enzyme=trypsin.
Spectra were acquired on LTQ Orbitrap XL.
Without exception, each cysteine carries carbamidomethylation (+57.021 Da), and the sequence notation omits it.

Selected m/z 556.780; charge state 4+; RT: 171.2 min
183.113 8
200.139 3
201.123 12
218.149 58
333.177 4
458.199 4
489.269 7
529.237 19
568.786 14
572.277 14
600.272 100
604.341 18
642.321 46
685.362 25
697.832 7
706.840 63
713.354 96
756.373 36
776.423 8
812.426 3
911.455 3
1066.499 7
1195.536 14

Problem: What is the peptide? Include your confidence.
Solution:
1. ERGDAALVEFTQRFDGVDAK [99%]

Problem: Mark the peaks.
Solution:
218.149,y(2)
333.177,y(3)
489.269,y(5)
568.786,y(10)++
642.321,y(11)++
706.840,y(12)++
756.373,y(13)++
458.199,b(4)
529.237,b(5)
600.272,b(6)
713.354,b(7)
812.426,b(8)
200.139,y(2)-H2O
201.123,y(2)-NH3
697.832,y(12)-H2O++
572.277,a(6)
685.362,a(7)

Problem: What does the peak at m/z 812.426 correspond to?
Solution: m/z 812.426 is assigned as b(8), that is, the first 8 residues (ERGDAALV), charge 1+.